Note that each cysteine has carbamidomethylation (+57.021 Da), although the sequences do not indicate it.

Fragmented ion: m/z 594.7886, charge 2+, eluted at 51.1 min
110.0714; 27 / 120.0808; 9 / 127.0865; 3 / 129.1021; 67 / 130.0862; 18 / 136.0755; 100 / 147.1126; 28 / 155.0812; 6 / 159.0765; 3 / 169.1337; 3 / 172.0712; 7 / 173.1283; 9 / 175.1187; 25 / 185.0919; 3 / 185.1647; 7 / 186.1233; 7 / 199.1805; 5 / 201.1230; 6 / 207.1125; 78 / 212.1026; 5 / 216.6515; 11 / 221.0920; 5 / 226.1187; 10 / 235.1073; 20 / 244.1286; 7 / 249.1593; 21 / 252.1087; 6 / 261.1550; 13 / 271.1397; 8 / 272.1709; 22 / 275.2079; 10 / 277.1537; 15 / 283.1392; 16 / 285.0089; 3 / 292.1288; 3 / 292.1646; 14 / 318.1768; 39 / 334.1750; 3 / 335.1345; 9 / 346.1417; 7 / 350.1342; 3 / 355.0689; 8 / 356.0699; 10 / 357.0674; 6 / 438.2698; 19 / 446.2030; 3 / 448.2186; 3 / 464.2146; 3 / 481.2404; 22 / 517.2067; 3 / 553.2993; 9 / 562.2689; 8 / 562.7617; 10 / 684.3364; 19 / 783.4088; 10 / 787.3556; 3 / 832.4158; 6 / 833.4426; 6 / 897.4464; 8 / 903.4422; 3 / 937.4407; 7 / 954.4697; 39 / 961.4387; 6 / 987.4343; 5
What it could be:
#1 AYGNVMDYKK (99%)
Elemental formula: C53H81N13O16S | Calculated mass: 1187.5645 Da | Intensity explained: 55% | Bond coverage: 8 of 9 | Measured neutral mass: 1187.563 Da
Fragment matches:
m/z 136.0755: immonium Y
m/z 207.1125: a2
m/z 129.1021: y1-H2O
m/z 954.4697: y8
m/z 147.1126: y1
m/z 235.1073: b2
m/z 438.2698: y3
m/z 684.3364: y5
m/z 130.0862: y1-NH3
m/z 292.1646: YK internal
m/z 275.2079: y2
m/z 783.4088: y6
m/z 553.2993: y4
m/z 335.1345: YGN internal
m/z 271.1397: GNV internal
m/z 897.4464: y7
m/z 937.4407: y8-NH3
m/z 172.0712: GN internal
m/z 346.1417: VMD internal
m/z 221.0920: YG internal
m/z 292.1288: b3

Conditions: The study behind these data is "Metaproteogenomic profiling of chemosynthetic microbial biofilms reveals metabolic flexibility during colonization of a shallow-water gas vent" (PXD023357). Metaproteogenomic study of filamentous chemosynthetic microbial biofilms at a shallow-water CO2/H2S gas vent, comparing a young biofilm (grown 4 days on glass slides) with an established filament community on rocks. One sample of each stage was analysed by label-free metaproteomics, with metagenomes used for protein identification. Experimental condition: organism: microbial mat metagenome (Epsilon- and Gammaproteobacteria); material: filamentous microbial biofilm; setting: shallow-water marine gas vent, about 3 m depth; extract: total protein, Laemmli buffer and urea, in-gel trypsin digest; method: label-free nanoLC-MS/MS, C18, Q Exactive HF, data-dependent acquisition. Proteolysis: trypsin.